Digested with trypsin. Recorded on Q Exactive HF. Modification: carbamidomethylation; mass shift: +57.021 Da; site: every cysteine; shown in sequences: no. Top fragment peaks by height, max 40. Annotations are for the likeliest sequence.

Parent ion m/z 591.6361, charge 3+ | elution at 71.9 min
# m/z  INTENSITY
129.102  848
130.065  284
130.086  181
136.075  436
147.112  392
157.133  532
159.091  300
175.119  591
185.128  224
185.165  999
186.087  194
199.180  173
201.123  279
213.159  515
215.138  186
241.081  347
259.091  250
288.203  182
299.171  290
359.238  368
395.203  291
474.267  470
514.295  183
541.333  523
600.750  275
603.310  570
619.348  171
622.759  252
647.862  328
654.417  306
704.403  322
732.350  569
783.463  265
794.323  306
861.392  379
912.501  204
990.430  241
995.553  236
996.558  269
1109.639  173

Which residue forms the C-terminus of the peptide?
R, that is, arginine.

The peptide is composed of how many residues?
Its length is 15 residues.

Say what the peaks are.
y1 +R 175.119; y2 +L 288.203; y3 +A 359.238; y4 +D 474.267; y5 +E 603.310; y6 +E 732.350; y7 +E 861.392; y8 +E 990.430; b5 541.333; b6 +L 654.417; b7 +E 783.463; b8 +E 912.501

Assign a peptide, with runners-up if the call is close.
KIADILEEEEEDALR
ID confidence: 99%

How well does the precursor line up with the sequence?
Calculated m/z 591.6353 implies an error of +1.4 ppm.